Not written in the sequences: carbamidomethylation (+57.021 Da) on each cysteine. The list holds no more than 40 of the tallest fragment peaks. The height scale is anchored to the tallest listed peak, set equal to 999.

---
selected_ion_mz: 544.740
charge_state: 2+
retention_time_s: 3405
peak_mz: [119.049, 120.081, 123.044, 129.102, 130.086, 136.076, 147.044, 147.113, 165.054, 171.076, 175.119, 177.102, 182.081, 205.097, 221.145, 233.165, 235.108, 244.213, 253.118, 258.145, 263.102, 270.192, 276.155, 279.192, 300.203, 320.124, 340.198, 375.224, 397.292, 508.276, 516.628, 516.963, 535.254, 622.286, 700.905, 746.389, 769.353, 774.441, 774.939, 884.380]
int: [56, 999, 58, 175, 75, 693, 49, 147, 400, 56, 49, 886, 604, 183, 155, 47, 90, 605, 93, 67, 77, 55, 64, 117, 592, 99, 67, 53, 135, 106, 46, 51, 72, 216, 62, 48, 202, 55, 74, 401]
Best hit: GFDFSCVEK, probability 99%
Modifications: only the fixed ones
Chemical formula: C48H69N11O16S
Monoisotopic mass: 1087.4644 Da
Backbone bonds with an ion: 7 of 8
Taxon: Entamoeba histolytica
Neutral mass: 1087.465 Da
Peaks accounted for: 120.081 imm. F, 129.102 y1-H2O, 130.086 y1-NH3, 147.113 y1, 177.102 a2, 205.097 b2, 235.108 int. FS, 258.145 y2-H2O, 263.102 int. FD, 276.155 y2, 320.124 b3, 375.224 y3, 535.254 y4, 622.286 y5, 769.353 y6, 884.380 y7

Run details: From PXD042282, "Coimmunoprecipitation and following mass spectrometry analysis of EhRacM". The sample analysed here came from Entamoeba histolytica HM-1:IMSS. Sample details: strain: HM-1:IMSS; material: trophozoites; genotype: empty vector (pEhEx-HA mock); treatment: DSP crosslinking; medium: BIS medium; extract: anti-HA co-immunoprecipitation eluate. Digested with trypsin. The spectra were recorded on Orbitrap Fusion Lumos.